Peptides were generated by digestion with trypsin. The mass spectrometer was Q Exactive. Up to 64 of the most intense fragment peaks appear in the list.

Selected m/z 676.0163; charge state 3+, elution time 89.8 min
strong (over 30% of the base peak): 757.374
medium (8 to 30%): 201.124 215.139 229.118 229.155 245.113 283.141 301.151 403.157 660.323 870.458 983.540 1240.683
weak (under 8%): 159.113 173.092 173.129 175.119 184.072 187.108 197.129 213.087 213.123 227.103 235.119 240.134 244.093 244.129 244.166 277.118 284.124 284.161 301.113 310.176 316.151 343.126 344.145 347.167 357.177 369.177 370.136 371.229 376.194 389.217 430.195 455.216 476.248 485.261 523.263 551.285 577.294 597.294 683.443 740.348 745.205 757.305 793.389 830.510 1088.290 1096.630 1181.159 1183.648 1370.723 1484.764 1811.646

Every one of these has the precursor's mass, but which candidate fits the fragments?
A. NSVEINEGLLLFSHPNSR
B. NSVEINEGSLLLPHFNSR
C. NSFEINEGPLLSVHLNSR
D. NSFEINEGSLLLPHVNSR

Select B (NSVEINEGSLLLPHFNSR).

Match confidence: very high
Peaks accounted for: {"y1": 175.119, "y3": 376.194, "y4": 523.263, "y5": 660.323, "y6": 757.374, "y7": 870.458, "y8": 983.540, "y9": 1096.630, "y10": 1183.648, "y11": 1240.683, "b3": 301.151, "b4": 430.195, "y6-NH3": 740.348, "b2-H2O": 184.072, "b3-H2O": 283.141, "b3-NH3": 284.124, "internal SV-CO": 159.113, "internal SL-CO": 173.129, "internal SV": 187.108, "internal SL": 201.124, "internal VE": 229.118, "internal PH": 235.119, "internal NE": 244.093, "internal NEG": 301.113, "internal SVE": 316.151, "internal EIN": 357.177, "internal GSLL": 371.229}